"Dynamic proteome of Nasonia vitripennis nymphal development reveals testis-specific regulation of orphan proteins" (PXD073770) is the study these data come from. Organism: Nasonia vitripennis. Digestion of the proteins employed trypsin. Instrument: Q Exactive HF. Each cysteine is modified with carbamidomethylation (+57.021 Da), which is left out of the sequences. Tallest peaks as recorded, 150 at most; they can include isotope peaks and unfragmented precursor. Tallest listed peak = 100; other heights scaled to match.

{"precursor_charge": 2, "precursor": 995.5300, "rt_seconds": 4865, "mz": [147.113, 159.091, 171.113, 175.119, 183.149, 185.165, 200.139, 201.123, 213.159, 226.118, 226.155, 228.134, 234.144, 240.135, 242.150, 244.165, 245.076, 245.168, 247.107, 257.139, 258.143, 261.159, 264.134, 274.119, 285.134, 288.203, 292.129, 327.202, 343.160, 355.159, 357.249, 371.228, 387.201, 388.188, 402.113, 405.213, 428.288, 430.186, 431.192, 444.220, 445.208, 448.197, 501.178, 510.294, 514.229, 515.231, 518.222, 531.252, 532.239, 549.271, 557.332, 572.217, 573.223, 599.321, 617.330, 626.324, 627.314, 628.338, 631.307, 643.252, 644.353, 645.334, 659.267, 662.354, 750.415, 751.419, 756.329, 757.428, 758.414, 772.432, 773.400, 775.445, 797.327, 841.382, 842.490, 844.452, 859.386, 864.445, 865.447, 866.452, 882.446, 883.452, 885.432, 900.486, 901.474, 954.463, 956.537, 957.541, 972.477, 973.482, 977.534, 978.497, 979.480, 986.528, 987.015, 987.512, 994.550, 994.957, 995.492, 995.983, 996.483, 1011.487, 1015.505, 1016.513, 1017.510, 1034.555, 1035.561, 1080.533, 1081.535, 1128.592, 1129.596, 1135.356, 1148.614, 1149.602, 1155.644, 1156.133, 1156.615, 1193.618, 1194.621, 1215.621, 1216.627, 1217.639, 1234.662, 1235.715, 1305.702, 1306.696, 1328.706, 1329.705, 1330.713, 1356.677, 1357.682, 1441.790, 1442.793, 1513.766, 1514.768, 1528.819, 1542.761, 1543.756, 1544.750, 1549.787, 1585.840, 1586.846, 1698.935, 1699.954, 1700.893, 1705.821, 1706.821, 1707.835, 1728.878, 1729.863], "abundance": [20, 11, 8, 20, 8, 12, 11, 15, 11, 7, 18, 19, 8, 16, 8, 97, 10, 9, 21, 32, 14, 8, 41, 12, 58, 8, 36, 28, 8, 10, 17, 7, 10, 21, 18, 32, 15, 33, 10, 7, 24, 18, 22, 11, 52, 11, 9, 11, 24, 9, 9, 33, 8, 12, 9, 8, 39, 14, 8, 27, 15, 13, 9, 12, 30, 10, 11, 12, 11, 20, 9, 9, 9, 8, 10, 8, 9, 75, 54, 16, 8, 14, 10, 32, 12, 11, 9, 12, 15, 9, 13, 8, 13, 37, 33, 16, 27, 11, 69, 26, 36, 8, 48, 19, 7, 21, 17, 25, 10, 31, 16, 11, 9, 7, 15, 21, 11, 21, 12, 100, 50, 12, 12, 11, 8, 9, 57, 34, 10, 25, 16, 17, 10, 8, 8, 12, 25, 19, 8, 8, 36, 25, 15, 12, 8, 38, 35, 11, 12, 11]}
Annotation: 147.11 is y1 | 171.11 is int(LG) | 201.12 is int(SL) | 226.16 is y2-H2O | 240.14 is int(LGS-H2O) | 244.17 is y2 | 245.17 is y2 iso1 | 258.14 is int(LGS) | 264.13 is a2 | 274.12 is b2-H2O | 292.13 is b2 | 357.25 is y3 | 371.23 is int(LGSL) | 387.20 is b3-H2O | 388.19 is b3-NH3 | 405.21 is b3 | 428.29 is y4 | 444.22 is b4-H2O | 445.21 is b4-NH3 | 531.25 is b5-H2O | 532.24 is b5-NH3 | 549.27 is b5 | 557.33 is y5 | 645.33 is b6-NH3 | 662.35 is b6 | 757.43 is b7-H2O | 758.41 is b7-NH3 | 775.45 is b7 | 844.45 is b8-H2O | 883.45 is y9-NH3 | 900.49 is y9 | 957.54 is b9-H2O | 986.53 is prec-H2O++ | 987.02 is prec-NH3++ | 987.51 is prec-NH3++ iso1 | 1015.51 is y10 | 1016.51 is y10 iso1 | 1017.51 is y10 iso2 | 1128.59 is y11 | 1129.60 is y11 iso1 | 1215.62 is y12 | 1216.63 is y12 iso1 | 1217.64 is y12 iso2 | 1328.71 is y13 | 1329.71 is y13 iso1 | 1330.71 is y13 iso2 | 1441.79 is y14 | 1442.79 is y14 iso1 | 1528.82 is y15 | 1585.84 is y16 | 1586.85 is y16 iso1 | 1698.94 is y17 | 1728.88 is b17-H2O
Best candidate: QYLGSLLSLDQGSAEALPK 0.99
Modified residues: none; Chemical formula: C88H144N22O30; Theoretical neutral mass: 1989.0419 Da; Error: +1.8 ppm; Matched intensity: 42%; Protein: MYND-type domain-containing protein (A0A7M7G2Z2); Residues: 189-207; Species: Nasonia vitripennis; Stretches of unproven order: Q1-Y2, Q11-A14
Apparently also in the isolation window: VINLDQASLGIPQEYLSK, charge 2, m/z 994.54; its peaks: 213.16 is b2 | 234.14 is y2 | 327.20 is b3 | 510.29 is y4 | 864.45 is y7 | 977.53 is y8 | 1034.56 is y9 | 1234.66 is y11 | 1305.70 is y12